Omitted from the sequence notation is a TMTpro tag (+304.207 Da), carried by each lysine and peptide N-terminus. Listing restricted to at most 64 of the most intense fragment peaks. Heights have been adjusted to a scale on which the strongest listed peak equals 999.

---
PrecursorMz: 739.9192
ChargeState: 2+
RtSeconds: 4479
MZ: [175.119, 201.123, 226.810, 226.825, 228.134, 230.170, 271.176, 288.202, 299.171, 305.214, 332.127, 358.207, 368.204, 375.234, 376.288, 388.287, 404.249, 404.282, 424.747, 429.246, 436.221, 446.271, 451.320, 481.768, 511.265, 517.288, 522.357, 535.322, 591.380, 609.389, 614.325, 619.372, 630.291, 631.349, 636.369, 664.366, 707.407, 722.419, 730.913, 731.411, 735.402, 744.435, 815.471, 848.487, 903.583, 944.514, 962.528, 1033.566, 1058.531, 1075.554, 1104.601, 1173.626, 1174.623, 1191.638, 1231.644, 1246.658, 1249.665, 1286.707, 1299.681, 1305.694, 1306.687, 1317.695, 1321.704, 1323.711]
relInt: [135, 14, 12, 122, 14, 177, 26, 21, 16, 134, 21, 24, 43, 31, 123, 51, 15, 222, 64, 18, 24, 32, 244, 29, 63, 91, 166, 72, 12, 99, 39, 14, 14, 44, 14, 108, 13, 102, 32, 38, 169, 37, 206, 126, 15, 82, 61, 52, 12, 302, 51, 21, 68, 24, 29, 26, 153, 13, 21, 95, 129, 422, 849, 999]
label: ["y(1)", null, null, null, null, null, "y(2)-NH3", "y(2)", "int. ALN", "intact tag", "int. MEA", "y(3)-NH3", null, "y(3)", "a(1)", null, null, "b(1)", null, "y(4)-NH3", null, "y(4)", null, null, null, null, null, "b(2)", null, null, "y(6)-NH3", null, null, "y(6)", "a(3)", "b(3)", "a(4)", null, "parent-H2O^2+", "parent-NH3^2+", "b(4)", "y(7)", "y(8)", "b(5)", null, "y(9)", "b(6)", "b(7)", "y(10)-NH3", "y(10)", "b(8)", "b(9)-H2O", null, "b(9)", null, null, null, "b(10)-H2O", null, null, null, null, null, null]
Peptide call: VMEALNAASLR, probability 99%
Modified residues: only the fixed ones
Calculated monoisotopic mass: 1477.8247 Da
Backbone bonds with an ion: 10 of 10
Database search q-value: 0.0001
Precursor neutral mass: 1477.824 Da
Residues whose order the peaks leave open: none

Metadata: Digestion protease: trypsin. The peptides were measured on Orbitrap Fusion Lumos.